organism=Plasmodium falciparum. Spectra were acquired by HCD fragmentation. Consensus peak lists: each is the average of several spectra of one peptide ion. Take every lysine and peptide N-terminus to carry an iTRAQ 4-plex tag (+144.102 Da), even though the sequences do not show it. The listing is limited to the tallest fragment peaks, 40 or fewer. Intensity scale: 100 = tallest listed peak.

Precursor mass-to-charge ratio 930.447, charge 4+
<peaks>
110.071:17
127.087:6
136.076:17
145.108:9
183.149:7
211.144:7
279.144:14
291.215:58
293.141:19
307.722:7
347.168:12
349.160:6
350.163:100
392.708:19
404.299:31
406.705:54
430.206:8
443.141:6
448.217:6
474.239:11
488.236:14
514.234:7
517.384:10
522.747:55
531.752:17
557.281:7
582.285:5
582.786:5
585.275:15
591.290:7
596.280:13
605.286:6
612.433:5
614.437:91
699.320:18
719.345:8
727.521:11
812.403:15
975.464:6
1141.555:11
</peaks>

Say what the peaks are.
291.215 (y1) | 404.299 (y2) | 517.384 (y3) | 614.437 (y4) | 307.722 (y4^2) | 727.521 (y5) | 1141.555 (y18^2) | 347.168 (b2) | 448.217 (b3) | 585.275 (b4) | 293.141 (b4^2) | 699.320 (b5) | 350.163 (b5^2) | 812.403 (b6) | 406.705 (b6^2) | 975.464 (b7) | 488.236 (b7^2) | 531.752 (b8^2) | 605.286 (b9^2) | 719.345 (b11^2) | 430.206 (b3-H2O) | 522.747 (b8-H2O^2) | 596.280 (b9-H2O^2) | 557.281 (a4) | 183.149 (internal-LP-CO) | 211.144 (internal-LP) | 443.141 (internal-DPDD) | 110.071 (imm H) | 136.076 (imm Y) | 145.108 (cleaved tag)

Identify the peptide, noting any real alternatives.
SDTHNLYSFIDPDDDEEEHSIEMQLPLIK
Confidence in the match: very high